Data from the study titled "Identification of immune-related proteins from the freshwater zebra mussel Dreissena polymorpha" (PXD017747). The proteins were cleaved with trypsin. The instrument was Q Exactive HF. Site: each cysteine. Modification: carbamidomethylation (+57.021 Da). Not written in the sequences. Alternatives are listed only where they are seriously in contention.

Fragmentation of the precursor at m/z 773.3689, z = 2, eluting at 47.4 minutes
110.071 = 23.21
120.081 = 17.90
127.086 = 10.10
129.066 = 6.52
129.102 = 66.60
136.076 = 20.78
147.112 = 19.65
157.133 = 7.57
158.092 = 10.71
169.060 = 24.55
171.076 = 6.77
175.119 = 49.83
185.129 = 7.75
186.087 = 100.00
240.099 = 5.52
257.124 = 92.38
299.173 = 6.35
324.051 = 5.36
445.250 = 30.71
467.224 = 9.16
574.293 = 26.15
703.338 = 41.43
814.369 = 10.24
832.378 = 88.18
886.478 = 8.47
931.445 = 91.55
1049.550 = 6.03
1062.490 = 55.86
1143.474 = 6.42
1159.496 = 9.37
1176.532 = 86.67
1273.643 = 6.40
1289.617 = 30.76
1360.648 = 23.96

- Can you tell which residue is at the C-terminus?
  Arginine, symbol R.

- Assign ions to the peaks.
  157.133  int(AL-CO)
158.092  a2
169.060  b2-NH3
175.119  y1
185.129  int(AL)
186.087  b2
240.099  b3-NH3
257.124  b3
299.173  int(ALN)
445.250  y4
467.224  b5-NH3
574.293  y5
703.338  y6
814.369  y7-H2O
832.378  y7
931.445  y8
1062.490  y9
1159.496  y10-NH3
1176.532  y10
1289.617  y11
1360.648  y12

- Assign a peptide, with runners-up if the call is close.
  1. GQALNMVEEEGNVR (0.99)

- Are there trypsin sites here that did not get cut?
  No.

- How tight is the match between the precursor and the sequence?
  m/z (calc) = 773.3699; error = -1.3 ppm.

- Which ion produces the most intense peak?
  m/z 186.087: b2, the first 2 residues (GQ), charge 1+.